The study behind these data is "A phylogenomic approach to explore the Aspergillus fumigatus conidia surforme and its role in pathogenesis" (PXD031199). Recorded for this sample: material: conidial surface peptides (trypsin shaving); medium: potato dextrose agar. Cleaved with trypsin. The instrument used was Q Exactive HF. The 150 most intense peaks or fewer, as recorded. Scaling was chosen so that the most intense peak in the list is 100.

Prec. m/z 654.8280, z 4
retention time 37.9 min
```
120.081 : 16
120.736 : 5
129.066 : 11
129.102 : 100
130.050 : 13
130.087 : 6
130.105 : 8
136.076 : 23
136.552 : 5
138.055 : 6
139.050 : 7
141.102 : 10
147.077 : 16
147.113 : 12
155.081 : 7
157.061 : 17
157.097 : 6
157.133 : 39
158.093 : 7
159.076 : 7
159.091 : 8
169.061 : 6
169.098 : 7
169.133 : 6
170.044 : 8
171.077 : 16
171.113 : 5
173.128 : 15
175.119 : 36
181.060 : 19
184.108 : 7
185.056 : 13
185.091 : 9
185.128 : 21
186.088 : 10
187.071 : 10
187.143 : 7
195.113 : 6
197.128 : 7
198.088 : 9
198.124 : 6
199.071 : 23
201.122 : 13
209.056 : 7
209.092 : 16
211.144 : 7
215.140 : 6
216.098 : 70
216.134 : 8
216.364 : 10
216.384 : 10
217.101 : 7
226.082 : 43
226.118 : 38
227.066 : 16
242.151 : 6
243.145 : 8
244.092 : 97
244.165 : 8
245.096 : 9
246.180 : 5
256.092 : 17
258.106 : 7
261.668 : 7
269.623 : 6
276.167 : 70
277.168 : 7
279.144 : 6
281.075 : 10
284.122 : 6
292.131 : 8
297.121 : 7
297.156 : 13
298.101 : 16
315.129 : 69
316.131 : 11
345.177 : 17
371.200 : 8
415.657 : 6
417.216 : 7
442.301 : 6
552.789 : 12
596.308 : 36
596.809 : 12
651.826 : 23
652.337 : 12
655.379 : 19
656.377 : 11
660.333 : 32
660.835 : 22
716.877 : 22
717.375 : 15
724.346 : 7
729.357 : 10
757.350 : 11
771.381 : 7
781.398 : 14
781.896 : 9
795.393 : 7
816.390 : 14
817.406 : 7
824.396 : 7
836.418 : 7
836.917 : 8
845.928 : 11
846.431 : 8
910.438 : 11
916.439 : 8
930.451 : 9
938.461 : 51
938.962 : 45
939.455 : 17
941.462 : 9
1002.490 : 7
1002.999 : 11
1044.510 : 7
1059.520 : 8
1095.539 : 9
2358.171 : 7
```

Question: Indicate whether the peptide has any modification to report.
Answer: No, there is none to report.

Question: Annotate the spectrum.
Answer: [(175.119, "y1 +R"), (276.167, "y2 +T"), (417.216, "y7²⁺"), (552.789, "y10²⁺ +GTL"), (596.308, "y11²⁺ +S"), (660.333, "y12²⁺ +Q"), (716.877, "y13²⁺ +I"), (781.398, "y14²⁺ +E"), (938.461, "y17²⁺ +GEQ"), (1059.520, "y19²⁺ +NK"), (244.092, "b2 +NE"), (315.129, "b3 +A"), (371.200, "b7²⁺"), (158.093, "y1-NH3"), (729.357, "y6-NH3"), (816.390, "y7-NH3"), (651.826, "y12-NH3²⁺"), (836.418, "y15-H2O²⁺"), (836.917, "y15-NH3²⁺"), (226.082, "b2-H2O"), (227.066, "b2-NH3"), (297.121, "b3-H2O"), (298.101, "b3-NH3"), (910.438, "b9-NH3"), (216.098, "a2"), (157.133, "internal AI-CO"), (159.076, "internal GT"), (169.061, "internal GE-H2O"), (173.128, "internal LS-CO"), (185.128, "internal AI"), (186.088, "internal AN"), (187.071, "internal GE"), (187.143, "internal TL-CO"), (197.128, "internal TL-H2O"), (201.122, "internal LS"), (215.140, "internal TL"), (242.151, "internal IQ"), (243.145, "internal NK"), (258.106, "internal EQ"), (245.096, "b2 isotope"), (277.168, "y2 isotope"), (316.131, "b3 isotope"), (596.809, "y11²⁺ isotope"), (660.835, "y12²⁺ isotope"), (717.375, "y13²⁺ isotope"), (781.896, "y14²⁺ isotope"), (938.962, "y17²⁺ isotope"), (939.455, "y17²⁺ 2nd isotope")]

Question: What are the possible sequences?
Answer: NEAIANKGEQEIQSGTLSGQRETR
Estimated probability: 0.99
Not ruled out: none